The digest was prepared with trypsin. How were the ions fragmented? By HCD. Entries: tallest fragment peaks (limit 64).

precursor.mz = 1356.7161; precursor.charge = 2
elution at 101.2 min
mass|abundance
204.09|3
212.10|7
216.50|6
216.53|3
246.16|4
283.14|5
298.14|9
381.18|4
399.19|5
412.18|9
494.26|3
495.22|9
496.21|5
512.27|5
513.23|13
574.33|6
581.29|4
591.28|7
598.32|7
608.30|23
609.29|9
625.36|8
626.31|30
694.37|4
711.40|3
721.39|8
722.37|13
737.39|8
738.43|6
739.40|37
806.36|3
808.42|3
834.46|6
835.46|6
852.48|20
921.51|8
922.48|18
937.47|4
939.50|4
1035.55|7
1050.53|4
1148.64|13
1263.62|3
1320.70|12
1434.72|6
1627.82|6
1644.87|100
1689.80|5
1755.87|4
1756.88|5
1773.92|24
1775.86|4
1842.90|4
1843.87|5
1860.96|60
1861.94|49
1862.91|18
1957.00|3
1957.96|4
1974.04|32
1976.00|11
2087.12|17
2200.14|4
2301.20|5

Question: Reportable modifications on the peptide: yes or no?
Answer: Negative.

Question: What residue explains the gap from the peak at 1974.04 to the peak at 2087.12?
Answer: The residue matching the gap of 113.08 is leucine or isoleucine (L/I), residue mass 113.08.

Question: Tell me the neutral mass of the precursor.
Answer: With 1.00728 as the proton mass, (m/z − 1.00728) × 2 = 2711.418 Da.

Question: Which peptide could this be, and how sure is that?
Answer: NPAETLLLSEPLNGDLLGQYSQLAR (confidence 99%)

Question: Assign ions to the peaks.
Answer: 1644.87 (y15+), 1860.96 (y17+), 739.40 (b7+), 1974.04 (y18+), 626.31 (b6+), 1773.92 (y16+), 608.30 (b6-H2O+), 852.48 (b8+), 922.48 (y8+), 2087.12 (y19+), 1148.64 (y10+), 513.23 (b5+), 722.37 (b7-NH3+), 1320.70 (y12+), 1976.00 (b19+), 609.29 (b6-NH3+), 298.14 (int PAE), 495.22 (b5-H2O+), 412.18 (b4+), 625.36 (int PAETLL), 721.39 (b7-H2O+), 737.39 (y6+), 921.51 (b9-H2O+), 598.32 (a6+), 212.10 (b2+), 1035.55 (y9+), 835.46 (b8-NH3+), 1627.82 (y15-NH3+), 834.46 (b8-H2O+), 574.33 (y5+), 1434.72 (y13+), 399.19 (int PAET), 1756.88 (y16-NH3+), 496.21 (b5-NH3+), 283.14 (b3+), 246.16 (y2+), 1050.53 (b10-H2O+), 939.50 (b9+), 1755.87 (y16-H2O+), 711.40 (a7+), 1957.00 (y18-NH3+)

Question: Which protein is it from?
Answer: Deaminated glutathione amidase (Nit1, Q8VDK1), residues 90 to 114.

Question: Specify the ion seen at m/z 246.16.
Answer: mz=246.16; ion=y2+; description=the last 2 residues (AR), charge 1+

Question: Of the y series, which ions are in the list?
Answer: y2, y5, y6, y8, y9, y10, y12, y13, y15, y16, y17, y18 and y19.